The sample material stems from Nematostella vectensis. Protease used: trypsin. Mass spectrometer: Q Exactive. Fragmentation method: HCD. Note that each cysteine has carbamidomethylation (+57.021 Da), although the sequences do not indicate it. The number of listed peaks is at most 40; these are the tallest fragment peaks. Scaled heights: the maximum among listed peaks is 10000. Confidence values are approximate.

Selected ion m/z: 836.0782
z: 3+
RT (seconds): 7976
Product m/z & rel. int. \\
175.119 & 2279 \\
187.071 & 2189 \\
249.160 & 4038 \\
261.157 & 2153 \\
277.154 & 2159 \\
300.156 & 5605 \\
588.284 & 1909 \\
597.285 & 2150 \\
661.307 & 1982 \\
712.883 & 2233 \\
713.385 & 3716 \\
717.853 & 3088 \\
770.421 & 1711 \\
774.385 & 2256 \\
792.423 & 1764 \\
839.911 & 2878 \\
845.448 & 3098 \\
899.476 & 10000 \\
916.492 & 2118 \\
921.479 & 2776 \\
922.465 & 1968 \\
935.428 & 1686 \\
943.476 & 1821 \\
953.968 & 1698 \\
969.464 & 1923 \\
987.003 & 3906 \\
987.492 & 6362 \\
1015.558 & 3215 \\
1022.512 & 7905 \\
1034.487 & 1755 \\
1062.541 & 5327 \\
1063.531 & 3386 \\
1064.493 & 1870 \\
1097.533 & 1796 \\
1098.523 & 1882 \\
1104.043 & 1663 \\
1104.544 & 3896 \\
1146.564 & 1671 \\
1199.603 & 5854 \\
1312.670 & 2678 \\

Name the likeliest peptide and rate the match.
ADLYASSCVNLLHYPFGYLFR 0.99

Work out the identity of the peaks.
175.12 = y1 | 187.07 = b2 | 249.16 = int LY-CO | 277.15 = int LY | 300.16 = b3 | 713.39 = y11²⁺ | 899.48 = y7 | 943.48 = y15²⁺ | 987.00 = y16²⁺ | 1022.51 = y17²⁺ | 1062.54 = y8 | 1104.04 = y18²⁺ | 1104.54 = y18²⁺ 13C | 1199.60 = y9 | 1312.67 = y10

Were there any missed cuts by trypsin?
Zero missed sites.